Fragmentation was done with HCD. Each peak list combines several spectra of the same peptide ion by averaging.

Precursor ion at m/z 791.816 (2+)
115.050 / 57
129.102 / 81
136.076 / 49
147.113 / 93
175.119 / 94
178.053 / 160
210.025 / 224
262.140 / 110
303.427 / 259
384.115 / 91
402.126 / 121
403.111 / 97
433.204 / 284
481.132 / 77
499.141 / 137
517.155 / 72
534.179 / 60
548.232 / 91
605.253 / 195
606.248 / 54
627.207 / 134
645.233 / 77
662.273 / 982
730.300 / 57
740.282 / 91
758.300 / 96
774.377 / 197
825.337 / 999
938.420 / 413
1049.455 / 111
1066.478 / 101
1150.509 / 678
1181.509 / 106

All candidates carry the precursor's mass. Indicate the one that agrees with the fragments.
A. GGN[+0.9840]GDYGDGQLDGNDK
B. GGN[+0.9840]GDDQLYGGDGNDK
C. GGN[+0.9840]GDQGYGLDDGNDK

Choose B, GGN[+0.9840]GDDQLYGGDGNDK.

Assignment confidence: 0.99
Fragment annotation: b2 = 115.050, y1-H2O = 129.102, imm. Y = 136.076, y1 = 147.113, y2 = 262.140, b5-H2O = 384.115, b5 = 402.126, int N[+0.9840]GDD = 403.111, y4 = 433.204, b6-H2O = 499.141, b6 = 517.155, y5 = 548.232, y6 = 605.253, y6 iso1 = 606.248, b7-H2O = 627.207, y7 = 662.273, a8 = 730.300, b8-H2O = 740.282, b8 = 758.300, y8 = 825.337, y9 = 938.420, y10-NH3 = 1049.455, y10 = 1066.478, y11 = 1181.509